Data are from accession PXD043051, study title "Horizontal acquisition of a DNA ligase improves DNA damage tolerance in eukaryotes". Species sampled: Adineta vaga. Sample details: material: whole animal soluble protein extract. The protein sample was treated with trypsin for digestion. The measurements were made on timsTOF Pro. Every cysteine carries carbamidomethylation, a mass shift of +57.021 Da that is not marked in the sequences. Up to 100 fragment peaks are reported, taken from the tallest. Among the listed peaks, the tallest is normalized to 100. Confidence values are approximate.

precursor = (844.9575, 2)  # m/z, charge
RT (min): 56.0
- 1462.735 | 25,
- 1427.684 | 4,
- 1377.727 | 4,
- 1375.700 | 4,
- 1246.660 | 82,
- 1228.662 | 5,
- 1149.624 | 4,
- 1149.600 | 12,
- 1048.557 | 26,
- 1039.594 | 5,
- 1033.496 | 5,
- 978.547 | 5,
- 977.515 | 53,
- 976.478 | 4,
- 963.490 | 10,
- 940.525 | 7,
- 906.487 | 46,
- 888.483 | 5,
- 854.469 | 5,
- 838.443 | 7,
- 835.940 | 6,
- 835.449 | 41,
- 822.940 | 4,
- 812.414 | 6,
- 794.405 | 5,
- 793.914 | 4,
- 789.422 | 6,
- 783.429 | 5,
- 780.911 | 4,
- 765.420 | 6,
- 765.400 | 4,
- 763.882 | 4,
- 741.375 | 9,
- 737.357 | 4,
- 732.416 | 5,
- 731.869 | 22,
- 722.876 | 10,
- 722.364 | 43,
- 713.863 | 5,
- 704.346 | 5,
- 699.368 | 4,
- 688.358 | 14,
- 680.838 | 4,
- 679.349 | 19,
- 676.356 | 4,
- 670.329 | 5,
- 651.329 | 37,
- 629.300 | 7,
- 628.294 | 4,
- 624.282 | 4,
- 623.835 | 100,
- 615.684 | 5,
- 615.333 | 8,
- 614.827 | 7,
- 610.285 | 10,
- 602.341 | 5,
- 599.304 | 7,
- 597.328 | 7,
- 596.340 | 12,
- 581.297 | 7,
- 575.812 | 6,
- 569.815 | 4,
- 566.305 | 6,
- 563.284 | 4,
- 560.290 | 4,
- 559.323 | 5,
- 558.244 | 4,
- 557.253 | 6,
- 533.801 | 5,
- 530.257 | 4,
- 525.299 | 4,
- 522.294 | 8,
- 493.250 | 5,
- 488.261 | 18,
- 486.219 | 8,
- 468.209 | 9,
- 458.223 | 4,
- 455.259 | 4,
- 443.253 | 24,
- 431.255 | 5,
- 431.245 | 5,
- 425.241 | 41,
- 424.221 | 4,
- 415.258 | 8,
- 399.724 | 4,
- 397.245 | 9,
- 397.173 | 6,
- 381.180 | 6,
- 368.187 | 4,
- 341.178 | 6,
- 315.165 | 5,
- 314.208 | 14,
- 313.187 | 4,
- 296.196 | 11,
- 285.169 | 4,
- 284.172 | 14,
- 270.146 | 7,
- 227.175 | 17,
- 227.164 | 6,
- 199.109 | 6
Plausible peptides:
#1 IISEPTAAALAYGFHK (very strong, 99%)
Mods: none
Molecular formula: C79H121N19O22
Intensity explained: 69%
Precursor neutral mass: 1687.900 Da
Peak labels: 284.172: y2 | 431.245: y3 | 488.261: y4 | 651.329: y5 | 722.364: y6 | 835.449: y7 | 906.487: y8 | 977.515: y9 | 1048.557: y10 | 1149.600: y11 | 1246.660: y12 | 623.835: y12^2 | 1375.700: y13 | 688.358: y13^2 | 1462.735: y14 | 731.869: y14^2 | 227.175: b2 | 314.208: b3 | 443.253: b4 | 783.429: b8 | 854.469: b9 | 566.305: y11-18^2 | 1228.662: y12-18 | 614.827: y12-18^2 | 679.349: y13-18^2 | 722.876: y14-18^2 | 296.196: b3-18 | 425.241: b4-18 | 522.294: b5-18 | 765.420: b8-18 | 415.258: a4 | 835.940: p-18^2 | 199.109: internal PT | 270.146: internal PTA | 315.165: internal TAAA | 615.333: y12-18^2+i